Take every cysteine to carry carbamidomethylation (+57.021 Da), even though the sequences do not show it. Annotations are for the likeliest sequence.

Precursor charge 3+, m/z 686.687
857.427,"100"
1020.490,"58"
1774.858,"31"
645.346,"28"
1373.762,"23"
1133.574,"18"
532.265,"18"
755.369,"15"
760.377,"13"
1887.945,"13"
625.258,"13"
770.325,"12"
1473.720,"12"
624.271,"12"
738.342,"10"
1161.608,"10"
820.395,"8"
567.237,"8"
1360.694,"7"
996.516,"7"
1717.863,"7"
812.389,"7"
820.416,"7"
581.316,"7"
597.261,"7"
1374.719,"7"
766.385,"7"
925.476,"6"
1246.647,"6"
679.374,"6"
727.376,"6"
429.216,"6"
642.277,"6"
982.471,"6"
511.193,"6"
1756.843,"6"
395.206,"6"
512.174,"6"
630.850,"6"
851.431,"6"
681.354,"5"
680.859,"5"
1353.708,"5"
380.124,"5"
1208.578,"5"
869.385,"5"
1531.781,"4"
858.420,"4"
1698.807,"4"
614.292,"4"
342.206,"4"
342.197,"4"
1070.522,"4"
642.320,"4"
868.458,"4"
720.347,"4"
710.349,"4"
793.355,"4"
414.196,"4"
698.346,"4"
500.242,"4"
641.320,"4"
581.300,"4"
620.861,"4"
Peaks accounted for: y_3 at 395.206, y_4 at 532.265, y_5 at 645.346, y_6 at 760.377, y_7 at 857.427, y_7^2 at 429.216, y_8 at 1020.490, y_9 at 1133.574, y_10 at 1246.647, y_12 at 1360.694, y_12^2 at 680.859, y_14 at 1531.781, y_14^2 at 766.385, y_17 at 1774.858, y_18 at 1887.945, b_8 at 698.346, b_9 at 755.369, b_10 at 812.389, b_11 at 925.476, y_17-H2O at 1756.843, b_9-NH3 at 738.342, a_9 at 727.376, y_12^2 M+1 at 681.354
Sequence: AVIGGEGNGGIIYPDLHYGR
How sure: almost certain
Molecular formula: C92H140N26O28
Calculated monoisotopic mass: 2057.0330 Da
Protein match: Phosphoglucosamine mutase (glmM, A0A3M7TDI4)
Protein positions: 327-346
Precursor neutral mass: 2057.039 Da
Order taken from the database: A1-V2, G4-E6, G7-N8, Y18-R20

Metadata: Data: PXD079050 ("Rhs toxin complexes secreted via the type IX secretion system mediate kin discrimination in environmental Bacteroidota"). The sample under study is from Chryseobacterium nematophagum. Proteins were digested with trypsin. Spectrometer: timsTOF HT.